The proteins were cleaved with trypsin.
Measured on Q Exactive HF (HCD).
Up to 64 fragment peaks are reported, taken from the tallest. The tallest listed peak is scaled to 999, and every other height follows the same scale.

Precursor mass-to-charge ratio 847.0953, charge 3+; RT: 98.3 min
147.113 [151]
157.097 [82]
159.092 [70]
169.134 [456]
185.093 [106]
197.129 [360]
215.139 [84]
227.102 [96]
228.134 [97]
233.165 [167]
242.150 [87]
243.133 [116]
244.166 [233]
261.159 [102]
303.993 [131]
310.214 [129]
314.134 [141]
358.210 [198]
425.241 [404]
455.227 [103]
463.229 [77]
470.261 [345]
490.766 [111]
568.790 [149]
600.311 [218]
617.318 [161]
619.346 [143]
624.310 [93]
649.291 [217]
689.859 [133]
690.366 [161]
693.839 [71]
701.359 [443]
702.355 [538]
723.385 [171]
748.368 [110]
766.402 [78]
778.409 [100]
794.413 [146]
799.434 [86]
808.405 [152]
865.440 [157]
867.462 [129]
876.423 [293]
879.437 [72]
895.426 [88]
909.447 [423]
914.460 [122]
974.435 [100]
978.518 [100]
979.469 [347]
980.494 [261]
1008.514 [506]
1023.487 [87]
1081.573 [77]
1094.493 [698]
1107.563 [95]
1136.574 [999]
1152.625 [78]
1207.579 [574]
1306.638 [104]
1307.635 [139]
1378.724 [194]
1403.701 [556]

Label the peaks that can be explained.
147.113: y1+; 244.166: y2+; 600.311: y5+; 701.359: y6+; 979.469: y8+; 1094.493: y9+; 1207.579: y10+; 1306.638: y11+; 1403.701: y12+; 702.355: y12++; 261.159: b2+; 358.210: b3+; 624.310: b5+; 723.385: b6+; 794.413: b7+; 909.447: b8+; 455.227: b8++; 1008.514: b9+; 1136.574: b10+; 568.790: b10++; 617.318: b11++; 693.839: y12-NH3++; 233.165: a2+; 169.134: int(PV-CO); 197.129: int(PV); 228.134: int(VQ); 310.214: int(PVL); 425.241: int(PVLD); 463.229: int(PHEV); 649.291: int(PHEVAD); 1307.635: y11+ 13C

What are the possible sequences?
LFPHEVADVQPVLDMFTNQNPK
Assignment confidence: 0.99